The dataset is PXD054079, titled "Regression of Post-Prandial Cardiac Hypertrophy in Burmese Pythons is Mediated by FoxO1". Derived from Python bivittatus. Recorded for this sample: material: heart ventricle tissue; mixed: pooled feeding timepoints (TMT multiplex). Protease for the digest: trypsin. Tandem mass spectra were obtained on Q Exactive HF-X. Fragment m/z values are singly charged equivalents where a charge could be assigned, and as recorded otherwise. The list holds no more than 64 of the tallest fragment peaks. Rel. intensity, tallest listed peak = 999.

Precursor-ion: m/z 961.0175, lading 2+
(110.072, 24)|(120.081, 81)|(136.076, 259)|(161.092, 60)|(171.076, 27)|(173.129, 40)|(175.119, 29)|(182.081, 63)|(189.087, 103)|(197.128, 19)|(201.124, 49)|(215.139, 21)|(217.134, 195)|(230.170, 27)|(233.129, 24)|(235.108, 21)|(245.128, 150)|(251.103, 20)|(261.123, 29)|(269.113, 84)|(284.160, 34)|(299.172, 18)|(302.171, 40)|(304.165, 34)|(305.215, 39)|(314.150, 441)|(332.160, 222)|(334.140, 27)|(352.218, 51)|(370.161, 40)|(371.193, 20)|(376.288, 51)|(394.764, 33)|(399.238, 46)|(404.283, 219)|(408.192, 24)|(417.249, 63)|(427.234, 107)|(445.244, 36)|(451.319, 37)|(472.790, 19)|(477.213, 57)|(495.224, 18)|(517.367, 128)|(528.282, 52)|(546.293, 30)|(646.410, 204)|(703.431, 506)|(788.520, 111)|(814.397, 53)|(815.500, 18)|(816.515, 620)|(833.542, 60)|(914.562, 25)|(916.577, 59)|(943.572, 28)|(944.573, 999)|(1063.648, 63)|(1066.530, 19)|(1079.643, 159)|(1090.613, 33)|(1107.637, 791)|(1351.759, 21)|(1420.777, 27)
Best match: (+304.21)-VLEGIQYPFSITSY, 99%
Mods: a TMTpro tag on the N-terminus
Theoretical neutral mass: 1920.0205 Da
Mass error: -0.0 ppm
Explained intensity: 88%
Protein: Nidogen-1 (NID1, A0A9F2R418)
Observed mass: 1920.020 Da
Residues the ladder does not order: P8-F9, S10-I11
Ions assigned:
- immonium F, 120.081
- immonium Y, 136.076
- TS-CO internal, 161.092
- TS-H2O internal, 171.076
- SI-CO internal, 173.129
- y1+, 182.081
- TS internal, 189.087
- IT-H2O internal, 197.128
- SI internal, 201.124
- IT internal, 215.139
- PF-CO internal, 217.134
- YP-CO internal, 233.129
- FS internal, 235.108
- PF internal, 245.128
- y2-H2O+, 251.103
- YP internal, 261.123
- y2+, 269.113
- SIT-H2O internal, 284.160
- GIQ internal, 299.172
- SIT internal, 302.171
- whole tag, 305.215
- PFS-H2O internal, 314.150
- PFS internal, 332.160
- y3+, 370.161
- a1+, 376.288
- b1+, 404.283
- YPF internal, 408.192
- PFSI internal, 445.244
- YPFS internal, 495.224
- b2+, 517.367
- PFSIT internal, 546.293
- b3+, 646.410
- b4+, 703.431
- a5+, 788.520
- y7+, 814.397
- b5+, 816.515
- a6+, 916.577
- b6+, 944.573
- a7+, 1079.643
- b7-NH3+, 1090.613
- b7+, 1107.637
- b9+, 1351.759
- b10-H2O+, 1420.777